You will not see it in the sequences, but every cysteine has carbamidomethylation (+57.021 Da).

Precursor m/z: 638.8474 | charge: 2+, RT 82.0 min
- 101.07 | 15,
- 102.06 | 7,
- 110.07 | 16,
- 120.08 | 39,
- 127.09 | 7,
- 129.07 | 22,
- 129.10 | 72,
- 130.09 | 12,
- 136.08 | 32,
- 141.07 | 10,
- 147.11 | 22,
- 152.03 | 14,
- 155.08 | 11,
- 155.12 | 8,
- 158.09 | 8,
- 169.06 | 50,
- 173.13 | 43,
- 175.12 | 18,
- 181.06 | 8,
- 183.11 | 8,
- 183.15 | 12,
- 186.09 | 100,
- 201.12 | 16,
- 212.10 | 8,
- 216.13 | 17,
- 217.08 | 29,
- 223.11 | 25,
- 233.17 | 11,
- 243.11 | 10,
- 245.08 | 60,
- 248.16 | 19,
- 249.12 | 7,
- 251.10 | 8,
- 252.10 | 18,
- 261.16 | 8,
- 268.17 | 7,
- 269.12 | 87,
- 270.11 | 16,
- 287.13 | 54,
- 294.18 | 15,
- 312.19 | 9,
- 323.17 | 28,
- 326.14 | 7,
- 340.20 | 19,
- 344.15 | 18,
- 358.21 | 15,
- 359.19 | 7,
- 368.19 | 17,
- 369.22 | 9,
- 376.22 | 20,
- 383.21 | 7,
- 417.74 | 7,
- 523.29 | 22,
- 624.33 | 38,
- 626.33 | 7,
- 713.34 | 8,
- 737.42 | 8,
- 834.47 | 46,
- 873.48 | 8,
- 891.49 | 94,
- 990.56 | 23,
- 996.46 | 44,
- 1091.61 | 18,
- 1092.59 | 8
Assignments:
y1 147.11
y2 248.16
y3 376.22
y4 523.29
y5 624.33
y6 737.42
y6++ 369.22
y7 834.47
y7++ 417.74
y8 891.49
y9 990.56
y10 1091.61
b2 186.09
b3 287.13
y1-H2O 129.10
y1-NH3 130.09
y3-H2O 358.21
y3-NH3 359.19
y8-H2O 873.48
b2-NH3 169.06
b3-H2O 269.12
b3-NH3 270.11
b4-H2O 368.19
a2 158.09
internal GP-CO 127.09
internal GP 155.08
internal TV-CO 173.13
internal TV-H2O 183.11
internal TV 201.12
internal TF 249.12
internal GPL 268.17
internal PLT-H2O 294.18
internal PLT 312.19
imm Q 101.07
imm F 120.08
Best hit: GQTVGPLTFQTK, probability 99%
Calculated monoisotopic mass: 1275.6823 Da
Error: -1.6 ppm
Explained intensity: 66%

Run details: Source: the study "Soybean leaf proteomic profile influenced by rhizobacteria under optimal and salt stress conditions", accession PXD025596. Species sampled: Glycine max. Soybean seeds were inoculated with the rhizobacteria Rhizobium sp. SL42, Hydrogenophaga sp. SL48, or both, with or without Bradyrhizobium japonicum, and grown under optimal or 150 mM NaCl conditions. Leaf proteomes were compared between inoculated and control plants to study growth promotion and salt stress responses. Peptides were generated by digestion with trypsin. Spectrometer: Q Exactive HF.